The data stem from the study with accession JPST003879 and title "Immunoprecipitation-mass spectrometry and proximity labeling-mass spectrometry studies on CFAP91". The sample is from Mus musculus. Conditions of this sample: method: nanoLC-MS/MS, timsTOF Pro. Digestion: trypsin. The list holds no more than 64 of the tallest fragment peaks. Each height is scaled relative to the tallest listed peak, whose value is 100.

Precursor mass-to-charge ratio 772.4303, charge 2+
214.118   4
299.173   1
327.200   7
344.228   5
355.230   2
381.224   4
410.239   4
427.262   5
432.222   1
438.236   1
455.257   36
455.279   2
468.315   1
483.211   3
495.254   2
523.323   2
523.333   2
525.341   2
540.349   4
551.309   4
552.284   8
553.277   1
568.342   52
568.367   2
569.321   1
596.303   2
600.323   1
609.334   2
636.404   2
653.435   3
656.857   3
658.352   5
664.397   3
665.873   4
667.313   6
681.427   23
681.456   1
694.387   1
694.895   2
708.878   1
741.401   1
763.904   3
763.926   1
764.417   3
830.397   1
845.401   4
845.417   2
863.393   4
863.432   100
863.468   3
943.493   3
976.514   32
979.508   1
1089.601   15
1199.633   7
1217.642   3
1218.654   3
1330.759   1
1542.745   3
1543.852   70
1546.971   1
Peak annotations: y_8 at 863.432, parent at 1543.852, b_5 at 568.342, b_4 at 455.257, y_9 at 976.514, b_6 at 681.427, y_10 at 1089.601, y_5 at 552.284, b_3 at 327.200, y_11-H2O at 1199.633, y_6 at 667.313, a_4 at 427.262, b_5-NH3 at 551.309, b_2 at 214.118, y_12 2+ at 665.873, y_3 at 381.224, a_5 at 540.349, b_6-NH3 at 664.397, y_11 iso1 at 1218.654, a_6 at 653.435, y_11 at 1217.642, y_8-H2O at 845.417, y_11 2+ at 609.334, int LQI at 355.230, b_4-NH3 at 438.236, y_13 2+ at 694.387, y_8 2+ at 432.222, parent-NH3 2+ at 763.926, y_12 at 1330.759, int LQIL at 468.315, y_11-H2O 2+ at 600.323, int GLQ at 299.173
Call: [Carbamidomethyl]-VGLQILPVDGNPHK
Est. probability: 85%
Competing matches: something else - 15%
Mods: carbamidomethylation on the N-terminus | Calculated mass: 1542.8518 Da | Explained intensity: 86% | Backbone bonds with an ion: 9 of 13 | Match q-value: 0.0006 | Protein match: Cilia- and flagella-associated protein 251 (Cfap251, E9Q743) | Position in protein: 1020-1033 | Organism: Mus musculus | Residues whose order the peaks leave open: P7-V8, G10-N11, P12-K14